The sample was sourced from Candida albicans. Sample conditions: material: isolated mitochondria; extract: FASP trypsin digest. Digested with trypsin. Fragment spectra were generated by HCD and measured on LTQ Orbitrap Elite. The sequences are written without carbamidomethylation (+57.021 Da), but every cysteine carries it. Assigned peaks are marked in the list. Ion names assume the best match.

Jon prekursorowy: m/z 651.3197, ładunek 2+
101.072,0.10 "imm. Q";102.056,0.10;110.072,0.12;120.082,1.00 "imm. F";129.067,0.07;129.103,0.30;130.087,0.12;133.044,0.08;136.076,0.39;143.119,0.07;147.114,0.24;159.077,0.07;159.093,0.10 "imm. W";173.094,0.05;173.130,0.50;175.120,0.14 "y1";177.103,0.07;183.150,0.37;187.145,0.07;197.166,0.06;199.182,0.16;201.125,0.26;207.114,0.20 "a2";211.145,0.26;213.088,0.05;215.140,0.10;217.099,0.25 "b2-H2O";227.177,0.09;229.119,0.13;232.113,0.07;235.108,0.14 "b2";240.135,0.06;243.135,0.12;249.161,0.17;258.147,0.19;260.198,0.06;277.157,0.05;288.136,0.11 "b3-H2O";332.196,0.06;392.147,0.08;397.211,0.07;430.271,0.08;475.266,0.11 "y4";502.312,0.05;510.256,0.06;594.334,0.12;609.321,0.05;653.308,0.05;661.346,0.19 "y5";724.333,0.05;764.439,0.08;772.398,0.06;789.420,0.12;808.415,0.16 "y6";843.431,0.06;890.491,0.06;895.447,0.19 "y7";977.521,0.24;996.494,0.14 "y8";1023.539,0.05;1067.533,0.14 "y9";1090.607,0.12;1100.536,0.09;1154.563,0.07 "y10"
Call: FSATSFWTQAR [very high]
PTMs: none | Bond coverage: 8 of 10 | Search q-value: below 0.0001 | Protein: Very long-chain fatty acid transport protein (FAT1, Q59NN4) | Protein's organism: Candida albicans